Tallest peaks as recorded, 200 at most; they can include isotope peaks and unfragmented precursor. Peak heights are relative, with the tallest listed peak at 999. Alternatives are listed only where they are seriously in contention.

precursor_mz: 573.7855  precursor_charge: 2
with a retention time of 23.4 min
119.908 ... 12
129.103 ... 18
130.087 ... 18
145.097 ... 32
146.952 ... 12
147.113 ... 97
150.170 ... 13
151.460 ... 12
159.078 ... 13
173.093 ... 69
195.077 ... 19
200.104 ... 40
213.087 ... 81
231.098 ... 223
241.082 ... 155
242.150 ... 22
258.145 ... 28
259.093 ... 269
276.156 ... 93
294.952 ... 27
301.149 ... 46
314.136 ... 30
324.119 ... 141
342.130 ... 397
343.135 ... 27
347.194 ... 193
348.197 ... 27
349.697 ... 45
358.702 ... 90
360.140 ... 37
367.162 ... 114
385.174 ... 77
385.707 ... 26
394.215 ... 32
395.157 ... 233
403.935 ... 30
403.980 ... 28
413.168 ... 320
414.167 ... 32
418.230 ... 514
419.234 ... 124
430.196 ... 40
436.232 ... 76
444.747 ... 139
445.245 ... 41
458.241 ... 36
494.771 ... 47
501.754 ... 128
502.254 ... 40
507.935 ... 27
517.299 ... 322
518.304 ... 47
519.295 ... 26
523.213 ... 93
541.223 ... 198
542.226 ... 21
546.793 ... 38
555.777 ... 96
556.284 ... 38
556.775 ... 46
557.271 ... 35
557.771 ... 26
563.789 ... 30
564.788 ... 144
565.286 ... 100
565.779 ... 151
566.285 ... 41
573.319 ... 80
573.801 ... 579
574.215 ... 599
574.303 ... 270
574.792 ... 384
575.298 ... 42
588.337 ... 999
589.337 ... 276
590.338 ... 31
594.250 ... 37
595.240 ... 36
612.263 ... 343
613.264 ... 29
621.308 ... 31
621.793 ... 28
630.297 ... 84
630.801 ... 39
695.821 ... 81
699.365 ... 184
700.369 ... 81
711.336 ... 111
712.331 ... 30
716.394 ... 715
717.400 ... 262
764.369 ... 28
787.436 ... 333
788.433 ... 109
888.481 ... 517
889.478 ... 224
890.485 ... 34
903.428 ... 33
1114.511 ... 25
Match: EETAQAVAAEK
Estimated probability: 99%
Modified residues: none
Elemental formula: C47H79N13O20
Calculated mass: 1145.5564 Da
Share of listed intensity explained: 65%
Bond coverage: 9 of 10
Species: Homo sapiens
Residues the ladder does not order: none
Peak annotations: y6 (588.337) | y7 (716.394) | y9 (888.481) | y4 (418.230) | b3-18 (342.130) | b6-18 (612.263) | y8 (787.436) | y5 (517.299) | b4-18 (413.168) | y6 M+1 (589.337) | b2 (259.093) | y7 M+1 (717.400) | y9 M+1 (889.478) | a2 (231.098) | b5-18 (541.223) | y3 (347.194) | y7-17 (699.365) | b2-18 (241.082) | y9(2+) (444.747) | y4 M+1 (419.234) | b7-18 (711.336) | y8 M+1 (788.433) | y1 (147.113) | y2 (276.156) | y7(2+) (358.702) | y7-17 M+1 (700.369) | y9-17(2+) (436.232) | internal TA (173.093) | y5 M+1 (518.304) | internal TAQ (301.149) | y7-18(2+) (349.697) | y9(2+) M+1 (445.245) | internal ETAQ (430.196) | internal AQ (200.104) | b3 (360.140) | y9 M+2 (890.485) | internal TA-28 (145.097) | y8(2+) (394.215) | y6 M+2 (590.338) | b6-18 M+1 (613.264) | y2-18 (258.145) | b3-18 M+1 (343.135) | y3 M+1 (348.197) | y8-17(2+) (385.707) | internal AVA (242.150) | b5-18 M+1 (542.226) | y1-17 (130.087) | y1-18 (129.103)

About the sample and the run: The sample was prepared from Homo sapiens. Ion dissociation was performed by HCD.